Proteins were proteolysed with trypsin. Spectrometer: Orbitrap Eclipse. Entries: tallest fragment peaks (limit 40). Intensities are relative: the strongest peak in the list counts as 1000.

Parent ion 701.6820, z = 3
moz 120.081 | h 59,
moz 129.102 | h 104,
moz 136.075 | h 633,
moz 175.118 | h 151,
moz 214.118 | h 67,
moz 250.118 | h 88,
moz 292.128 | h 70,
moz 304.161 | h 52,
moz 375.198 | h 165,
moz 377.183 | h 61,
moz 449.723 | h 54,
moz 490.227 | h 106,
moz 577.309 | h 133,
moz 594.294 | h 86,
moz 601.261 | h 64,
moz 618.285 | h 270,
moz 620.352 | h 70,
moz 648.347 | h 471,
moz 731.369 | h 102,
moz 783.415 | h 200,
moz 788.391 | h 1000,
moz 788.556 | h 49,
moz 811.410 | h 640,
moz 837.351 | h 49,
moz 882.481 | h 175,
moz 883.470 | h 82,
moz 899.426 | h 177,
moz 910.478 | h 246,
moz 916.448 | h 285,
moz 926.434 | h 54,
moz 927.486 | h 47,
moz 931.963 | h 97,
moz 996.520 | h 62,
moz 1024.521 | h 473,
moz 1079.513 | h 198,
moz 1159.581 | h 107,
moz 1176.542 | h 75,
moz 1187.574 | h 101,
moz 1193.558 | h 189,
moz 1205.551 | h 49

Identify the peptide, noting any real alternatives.
  RSLGYAYVNYQGIQDAER, confident, 99%

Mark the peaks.
136.075 immonium Y; 175.118 y1; 214.118 internal VN; 292.128 internal YQ; 304.161 y2; 375.198 y3; 377.183 internal YVN; 449.723 y8-H2O 2+; 490.227 y4; 577.309 b5; 594.294 b10 2+; 601.261 y5-NH3; 618.285 y5; 620.352 a6; 648.347 b6; 731.369 y6; 783.415 a7; 788.391 y7; 811.410 b7; 882.481 a8; 899.426 y8-NH3; 910.478 b8; 916.448 y8; 996.520 a9; 1024.521 b9; 1079.513 y9; 1187.574 b10; 1193.558 y10

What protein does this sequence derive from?
Polyadenylate-binding protein (TGME49_224850, S8GEW7), residues 122 to 139.

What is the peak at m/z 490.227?
The peak at m/z 490.227 comes from y4, that is, the last 4 residues (DAER), charge 1+.

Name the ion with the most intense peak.
For m/z 788.391, the assignment is y7: the last 7 residues (GIQDAER), charge 1+.